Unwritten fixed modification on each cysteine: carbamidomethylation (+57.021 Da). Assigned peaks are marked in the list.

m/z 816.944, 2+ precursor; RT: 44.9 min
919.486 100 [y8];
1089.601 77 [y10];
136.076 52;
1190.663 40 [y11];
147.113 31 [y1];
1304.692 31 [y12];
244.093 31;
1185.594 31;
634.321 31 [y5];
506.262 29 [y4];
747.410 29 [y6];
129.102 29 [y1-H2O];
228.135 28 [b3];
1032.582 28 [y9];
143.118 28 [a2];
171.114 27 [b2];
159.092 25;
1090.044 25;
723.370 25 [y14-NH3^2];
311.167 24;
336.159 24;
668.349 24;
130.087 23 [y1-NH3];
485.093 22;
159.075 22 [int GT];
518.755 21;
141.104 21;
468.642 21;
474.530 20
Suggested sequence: VAGTNTGITALQMDIK
Estimated probability: 0.99
Alternatives: -
Calculated mass: 1631.8553 Da
Explained intensity: 63%
Precursor neutral mass: 1631.873 Da

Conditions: Sample details: organism: Turritopsis sp; material: early stolon; treatment: mechanical injury. The protein sample was treated with trypsin for digestion. Recorded with HCD fragmentation (instrument: LTQ Orbitrap).